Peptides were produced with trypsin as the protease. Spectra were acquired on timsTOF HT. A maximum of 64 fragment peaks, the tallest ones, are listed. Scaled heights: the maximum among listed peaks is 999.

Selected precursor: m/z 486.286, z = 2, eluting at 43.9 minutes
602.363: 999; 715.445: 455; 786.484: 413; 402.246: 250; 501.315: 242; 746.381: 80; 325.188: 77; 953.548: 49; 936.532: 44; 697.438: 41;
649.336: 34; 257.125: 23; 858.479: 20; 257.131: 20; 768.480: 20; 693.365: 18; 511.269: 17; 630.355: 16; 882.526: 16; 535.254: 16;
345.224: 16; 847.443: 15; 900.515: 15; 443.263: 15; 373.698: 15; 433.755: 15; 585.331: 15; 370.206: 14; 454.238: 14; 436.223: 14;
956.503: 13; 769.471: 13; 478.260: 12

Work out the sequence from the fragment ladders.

The 2+ precursor ion, m/z 486.286, has neutral mass 970.557 Da.

y series from the C-terminal end, starting value H2O + H+ (19.018):
y(n) 345.224: +326.206 = a gap that this step does not resolve
y(n) 402.246: +57.022 = G
y(n) 501.315: +99.069 = V
y(n) 602.363: +101.048 = T
y(n) 715.445: +113.082 = L/I
y(n) 786.484: +71.039 = A
y(n) 900.515: +114.031 = N
Gap between the last y ion and the whole peptide (MH+): 71.05 = A

b ladder, starting at 1.007 for a proton, read from the N-terminus:
b(n) 257.125: +256.118 = possibly Q + Q
b(n) 370.206: +113.081 = L/I

Reading, N- to C-terminus: ANALTVG[326.206] (unresolved stretches are given as masses). L stands for leucine or isoleucine, which have the same mass.

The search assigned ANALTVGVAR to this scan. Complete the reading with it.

326.206: VAR, 326.207 by calculation
Peptide mass: 970.556 Da (calculated).

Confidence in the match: very high, 99%
Peak annotations: 257.13 [b3]; 345.22 [y3]; 370.21 [b4]; 402.25 [y4]; 501.32 [y5]; 585.33 [y6-17]; 602.36 [y6]; 697.44 [y7-18]; 715.45 [y7]; 768.48 [y8-18]; 786.48 [y8]; 882.53 [y9-18]; 900.52 [y9]